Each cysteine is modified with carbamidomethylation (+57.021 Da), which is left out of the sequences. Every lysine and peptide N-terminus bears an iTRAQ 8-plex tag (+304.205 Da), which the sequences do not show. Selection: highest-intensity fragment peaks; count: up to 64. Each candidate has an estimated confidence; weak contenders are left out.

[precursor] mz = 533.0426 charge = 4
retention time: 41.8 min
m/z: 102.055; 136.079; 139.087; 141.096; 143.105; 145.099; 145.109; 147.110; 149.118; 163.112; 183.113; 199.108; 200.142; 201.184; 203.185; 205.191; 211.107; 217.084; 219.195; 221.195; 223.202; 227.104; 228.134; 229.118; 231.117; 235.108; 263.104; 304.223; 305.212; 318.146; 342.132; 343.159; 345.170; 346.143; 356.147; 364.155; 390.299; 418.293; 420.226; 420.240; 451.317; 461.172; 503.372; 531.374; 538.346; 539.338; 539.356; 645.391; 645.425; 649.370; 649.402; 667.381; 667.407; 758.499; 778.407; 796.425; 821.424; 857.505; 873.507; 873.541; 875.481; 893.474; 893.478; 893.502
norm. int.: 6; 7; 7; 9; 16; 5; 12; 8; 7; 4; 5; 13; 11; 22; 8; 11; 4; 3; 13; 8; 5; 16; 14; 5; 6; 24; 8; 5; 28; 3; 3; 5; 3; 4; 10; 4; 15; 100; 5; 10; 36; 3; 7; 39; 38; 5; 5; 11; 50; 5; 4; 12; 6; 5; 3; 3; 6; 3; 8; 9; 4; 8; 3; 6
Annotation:
mz,ion
451.317,y1 +K
538.346,y2 +S
667.381,y3 +E
796.425,y4 +E
893.478,y5 +P
418.293,b1 +L
531.374,b2 +I
645.425,b3 +N
758.499,b4 +I
873.541,b5 +D
649.370,y3-H2O
778.407,y4-H2O
875.481,y5-H2O
390.299,a1
503.372,a2
228.134,int(IN)
229.118,int(ID)
343.159,int(NID)
102.055,immonium E
305.212,intact tag
Candidate: LINIDFTDPEESK (99%)
Bond coverage: 10 of 12; Source protein: Prolyl endopeptidase (PREP, A0ABI7VX42); Protein positions: 334-346; Neutral mass: 2128.141 Da; Order not shown by the fragments: F6-D8

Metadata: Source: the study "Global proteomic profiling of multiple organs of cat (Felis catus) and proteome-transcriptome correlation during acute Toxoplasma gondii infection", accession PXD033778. The origin of the sample is Felis catus. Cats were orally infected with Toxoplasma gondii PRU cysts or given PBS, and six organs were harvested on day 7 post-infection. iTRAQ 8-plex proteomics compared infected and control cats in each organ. Proteins were digested with trypsin. The data come from TripleTOF 5600.